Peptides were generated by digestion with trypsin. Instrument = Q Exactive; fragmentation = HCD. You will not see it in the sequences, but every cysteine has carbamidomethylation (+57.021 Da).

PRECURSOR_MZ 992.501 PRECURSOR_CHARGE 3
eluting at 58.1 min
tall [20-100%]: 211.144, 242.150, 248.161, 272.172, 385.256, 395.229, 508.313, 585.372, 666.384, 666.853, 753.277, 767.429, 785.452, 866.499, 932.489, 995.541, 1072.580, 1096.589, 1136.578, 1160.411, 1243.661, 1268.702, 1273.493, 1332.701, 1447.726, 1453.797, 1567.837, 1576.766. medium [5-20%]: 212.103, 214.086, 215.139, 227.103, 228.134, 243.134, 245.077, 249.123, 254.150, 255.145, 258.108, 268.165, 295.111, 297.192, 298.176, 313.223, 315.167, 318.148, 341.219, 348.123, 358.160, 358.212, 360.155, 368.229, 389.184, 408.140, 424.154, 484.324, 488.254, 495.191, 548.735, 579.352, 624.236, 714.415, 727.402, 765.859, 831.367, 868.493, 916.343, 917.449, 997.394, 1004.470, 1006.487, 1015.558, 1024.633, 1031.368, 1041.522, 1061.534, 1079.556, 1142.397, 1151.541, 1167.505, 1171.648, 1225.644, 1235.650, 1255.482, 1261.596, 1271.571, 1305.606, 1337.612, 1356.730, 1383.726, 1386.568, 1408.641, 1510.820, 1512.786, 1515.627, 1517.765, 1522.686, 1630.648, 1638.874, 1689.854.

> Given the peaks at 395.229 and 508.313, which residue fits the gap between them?
Gap of 113.084 observed, consistent with residue mass 113.084 for leucine or isoleucine (L/I).

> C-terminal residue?
Lysine, i.e. K.

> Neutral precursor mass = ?
Neutral mass = 3 × (m/z − 1.00728) = 2974.481 Da.

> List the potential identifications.
1. AVAVM(ox)DKADSFN(deam)AAGGPLFTEVTSALFTK 0.95

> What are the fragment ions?
212.103 internal GGP, 242.150 b3, 248.161 y2, 258.108 internal N(deam)AA, 268.165 internal GPL, 313.223 a4, 315.167 internal DKA, 318.148 internal AVM(ox), 341.219 b4, 358.212 internal PLF, 395.229 y3, 488.254 b5, 508.313 y4, 579.352 y5, 666.384 y6, 727.402 y13++, 767.429 y7, 866.499 y8, 917.449 b9, 995.541 y9, 1004.470 b10, 1079.556 y10-NH3, 1096.589 y10, 1151.541 b11, 1225.644 y11-H2O, 1243.661 y11, 1337.612 b13, 1356.730 y12, 1408.641 b14, 1453.797 y13, 1510.820 y14, 1522.686 b16, 1567.837 y15, 1638.874 y16